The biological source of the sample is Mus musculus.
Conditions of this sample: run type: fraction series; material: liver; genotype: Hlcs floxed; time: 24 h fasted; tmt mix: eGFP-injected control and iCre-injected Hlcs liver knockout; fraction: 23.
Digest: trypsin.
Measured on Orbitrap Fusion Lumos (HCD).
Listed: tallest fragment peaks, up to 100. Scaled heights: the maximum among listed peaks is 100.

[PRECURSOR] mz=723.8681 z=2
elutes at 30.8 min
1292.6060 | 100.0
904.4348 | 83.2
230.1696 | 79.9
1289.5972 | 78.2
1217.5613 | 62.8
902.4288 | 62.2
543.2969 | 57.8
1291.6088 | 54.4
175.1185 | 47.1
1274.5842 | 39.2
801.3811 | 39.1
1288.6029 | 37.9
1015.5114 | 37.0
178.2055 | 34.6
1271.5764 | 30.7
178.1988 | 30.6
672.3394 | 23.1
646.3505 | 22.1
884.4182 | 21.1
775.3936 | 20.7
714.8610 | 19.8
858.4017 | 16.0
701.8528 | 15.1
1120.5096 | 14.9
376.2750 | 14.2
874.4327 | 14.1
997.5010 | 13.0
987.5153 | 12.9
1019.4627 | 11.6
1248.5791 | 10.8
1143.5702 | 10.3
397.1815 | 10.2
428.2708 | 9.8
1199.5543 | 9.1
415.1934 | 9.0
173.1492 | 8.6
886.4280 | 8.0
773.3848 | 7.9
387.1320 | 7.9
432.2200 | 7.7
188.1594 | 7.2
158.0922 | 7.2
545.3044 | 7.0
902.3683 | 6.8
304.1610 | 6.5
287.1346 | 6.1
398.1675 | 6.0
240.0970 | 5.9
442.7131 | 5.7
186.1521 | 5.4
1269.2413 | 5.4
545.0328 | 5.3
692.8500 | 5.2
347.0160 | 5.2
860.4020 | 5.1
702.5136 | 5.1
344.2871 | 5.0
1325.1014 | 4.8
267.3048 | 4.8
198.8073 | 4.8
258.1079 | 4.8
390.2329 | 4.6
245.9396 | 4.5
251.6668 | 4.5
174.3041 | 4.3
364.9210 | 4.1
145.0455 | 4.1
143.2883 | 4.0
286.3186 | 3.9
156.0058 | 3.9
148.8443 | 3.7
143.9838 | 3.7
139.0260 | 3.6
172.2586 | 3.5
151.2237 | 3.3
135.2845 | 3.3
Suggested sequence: [TMT6plex]-PTDEETIQER
Confidence: 0.99
Next best: nothing close
Chemical formula: C57[13C]4H100N15[15N]O24
Monoisotopic mass: 1445.7201 Da
Share of listed intensity explained: 48%
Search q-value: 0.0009
Specificity: one end was not made by the enzyme
Residues whose order the peaks leave open: none
Annotation:
| m/z | ion |
|---|---|
| 158.0922 | y1-NH3 |
| 175.1185 | y1 |
| 230.1696 | cleaved tag |
| 287.1346 | y2-NH3 |
| 304.1610 | y2 |
| 415.1934 | y3-NH3 |
| 428.2708 | b2 |
| 432.2200 | y3 |
| 543.2969 | b3 |
| 545.3044 | y4 |
| 646.3505 | y5 |
| 672.3394 | b4 |
| 714.8610 | precursor-H2O^2 |
| 773.3848 | a5 |
| 775.3936 | y6 |
| 801.3811 | b5 |
| 874.4327 | a6 |
| 884.4182 | b6-H2O |
| 886.4280 | y7-H2O |
| 902.4288 | b6 |
| 904.4348 | y7 |
| 987.5153 | a7 |
| 997.5010 | b7-H2O |
| 1015.5114 | b7 |
| 1019.4627 | y8 |
| 1120.5096 | y9 |
| 1143.5702 | b8 |